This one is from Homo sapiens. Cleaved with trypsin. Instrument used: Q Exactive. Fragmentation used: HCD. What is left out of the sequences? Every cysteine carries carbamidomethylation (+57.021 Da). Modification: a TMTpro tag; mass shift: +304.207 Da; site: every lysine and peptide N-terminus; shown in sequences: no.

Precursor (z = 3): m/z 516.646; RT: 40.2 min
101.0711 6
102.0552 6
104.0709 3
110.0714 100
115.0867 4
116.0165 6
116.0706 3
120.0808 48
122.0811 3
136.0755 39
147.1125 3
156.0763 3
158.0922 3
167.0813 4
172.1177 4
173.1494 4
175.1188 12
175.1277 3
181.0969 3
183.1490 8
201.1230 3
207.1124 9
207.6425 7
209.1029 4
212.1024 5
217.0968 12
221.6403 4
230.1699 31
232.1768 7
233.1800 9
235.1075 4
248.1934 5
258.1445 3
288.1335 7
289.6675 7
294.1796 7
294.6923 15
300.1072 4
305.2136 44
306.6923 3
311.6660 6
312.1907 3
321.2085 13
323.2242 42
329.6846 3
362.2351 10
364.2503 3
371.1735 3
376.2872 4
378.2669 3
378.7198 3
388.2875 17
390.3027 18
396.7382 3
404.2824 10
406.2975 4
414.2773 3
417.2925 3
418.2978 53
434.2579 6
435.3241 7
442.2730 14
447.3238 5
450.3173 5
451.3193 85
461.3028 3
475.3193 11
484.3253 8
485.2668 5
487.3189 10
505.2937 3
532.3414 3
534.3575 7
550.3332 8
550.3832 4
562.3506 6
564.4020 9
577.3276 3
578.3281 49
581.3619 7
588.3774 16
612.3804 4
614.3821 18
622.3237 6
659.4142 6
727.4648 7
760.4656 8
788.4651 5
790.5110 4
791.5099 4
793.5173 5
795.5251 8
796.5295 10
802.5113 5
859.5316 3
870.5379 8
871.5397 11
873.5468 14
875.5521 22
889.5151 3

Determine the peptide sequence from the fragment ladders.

Precursor neutral mass is 1546.916 Da (m/z 516.646, charge state 3+).

y ladder as read from the C-terminus, with water plus a proton (19.018) as the base:
y1 451.3193: +432.3015 = K(+304.21)
y2 588.3774: +137.0581 = H
y3 659.4142: +71.0368 = A
y4 760.4656: +101.0514 = T
y5 873.5468: +113.0812 = L/I
Whole peptide (MH+) minus the last y ion: 674.38 = an unresolved gap

Stepping through the b ions from the N-terminus, beginning from a proton (1.007):
b1 418.2978: +417.2905 = L/I with the terminal +304.21
b2 578.3281: +160.0303 = C(+57.02)
b4 788.4651: +210.1370 = tentatively L/I + P, order unknown
b5 889.5151: +101.0500 = T
End of the b ladder to MH+ - H2O: 640.40 = an unresolved gap

The complement of y 873.5468 lies 97.06 from b 578.3281: P

The peptide that matches is LCPLTAHK, with a calculated mass of 1546.915 Da. The steps do not tell L from I, so the letters chosen there are not shown by the ladders.

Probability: 99%
Fragment assignments: 451.3193 (y1), 588.3774 (y2), 294.6923 (y2 2+), 659.4142 (y3), 760.4656 (y4), 873.5468 (y5), 418.2978 (b1), 578.3281 (b2), 788.4651 (b4), 889.5151 (b5), 390.3027 (a1), 550.3332 (a2), 294.1796 (internal PLT-H2O), 312.1907 (internal PLT), 371.1735 (internal CPL), 110.0714 (H immonium), 305.2136 (cleaved tag)